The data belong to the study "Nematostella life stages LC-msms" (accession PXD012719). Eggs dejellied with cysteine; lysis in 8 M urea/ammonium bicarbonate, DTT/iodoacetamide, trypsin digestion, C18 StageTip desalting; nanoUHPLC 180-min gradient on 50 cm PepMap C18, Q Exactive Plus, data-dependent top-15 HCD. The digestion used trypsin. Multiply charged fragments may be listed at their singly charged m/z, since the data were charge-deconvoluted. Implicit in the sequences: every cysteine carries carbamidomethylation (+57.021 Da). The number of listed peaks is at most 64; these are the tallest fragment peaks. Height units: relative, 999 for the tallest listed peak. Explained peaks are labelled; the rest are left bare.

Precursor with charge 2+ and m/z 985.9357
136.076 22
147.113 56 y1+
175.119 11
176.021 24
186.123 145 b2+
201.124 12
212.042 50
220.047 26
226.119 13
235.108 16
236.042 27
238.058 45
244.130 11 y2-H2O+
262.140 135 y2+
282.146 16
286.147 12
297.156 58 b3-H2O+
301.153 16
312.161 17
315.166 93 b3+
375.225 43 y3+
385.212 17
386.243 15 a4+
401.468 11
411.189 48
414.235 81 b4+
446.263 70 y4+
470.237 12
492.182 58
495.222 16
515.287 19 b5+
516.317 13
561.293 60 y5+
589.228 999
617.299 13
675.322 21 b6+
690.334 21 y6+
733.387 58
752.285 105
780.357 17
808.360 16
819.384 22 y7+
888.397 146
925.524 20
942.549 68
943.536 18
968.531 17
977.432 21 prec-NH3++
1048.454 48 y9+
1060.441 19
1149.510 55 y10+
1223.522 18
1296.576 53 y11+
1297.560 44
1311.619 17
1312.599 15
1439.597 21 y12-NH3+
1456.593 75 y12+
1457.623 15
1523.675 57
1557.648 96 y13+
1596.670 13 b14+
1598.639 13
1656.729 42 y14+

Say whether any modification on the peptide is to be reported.
No, none.

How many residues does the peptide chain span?
The peptide is 17 residues long.

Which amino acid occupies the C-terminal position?
It is lysine (K).

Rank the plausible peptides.
GKEVTCFTNDEEDAIDK 0.99

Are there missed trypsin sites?
1: after K2.

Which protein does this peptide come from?
DJ-1/PfpI domain-containing protein (NEMVEDRAFT_v1g231045, A7SWG9), residues 147 to 163.